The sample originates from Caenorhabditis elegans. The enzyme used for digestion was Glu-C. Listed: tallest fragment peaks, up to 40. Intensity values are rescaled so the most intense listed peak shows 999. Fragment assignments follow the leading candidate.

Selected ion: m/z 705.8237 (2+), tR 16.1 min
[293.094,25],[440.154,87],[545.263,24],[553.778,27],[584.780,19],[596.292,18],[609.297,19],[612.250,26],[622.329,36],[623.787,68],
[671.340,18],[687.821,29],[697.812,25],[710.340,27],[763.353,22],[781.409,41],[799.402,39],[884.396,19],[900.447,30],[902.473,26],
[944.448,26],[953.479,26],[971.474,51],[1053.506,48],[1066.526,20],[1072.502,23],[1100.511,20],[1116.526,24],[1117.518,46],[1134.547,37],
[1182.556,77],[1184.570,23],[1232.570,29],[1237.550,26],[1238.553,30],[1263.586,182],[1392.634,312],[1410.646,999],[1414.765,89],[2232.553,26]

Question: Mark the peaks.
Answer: y5 = 612.250; b10-NH3++ = 623.787; b5-H2O = 710.340; b6 = 799.402; b7 = 900.447; b8-H2O = 953.479; b8 = 971.474; y9 = 1053.506; b9-H2O = 1116.526; b9-NH3 = 1117.518; b9 = 1134.547; y10 = 1182.556; b10 = 1263.586; precursor = 1410.646

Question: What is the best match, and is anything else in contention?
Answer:
1. [Acetyl]-WEEKLATAYEE (confidence 85%)

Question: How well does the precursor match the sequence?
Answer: Using the theoretical m/z of 705.8248, one obtains an error of -1.6 ppm.

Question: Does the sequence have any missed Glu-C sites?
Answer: 3 missed, following E2, E3 and E10.

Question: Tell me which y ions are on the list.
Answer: y5, y9 and y10.

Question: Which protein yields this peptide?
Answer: HMG box domain-containing protein (swsn-3, Q9BL39), residues 244 to 254.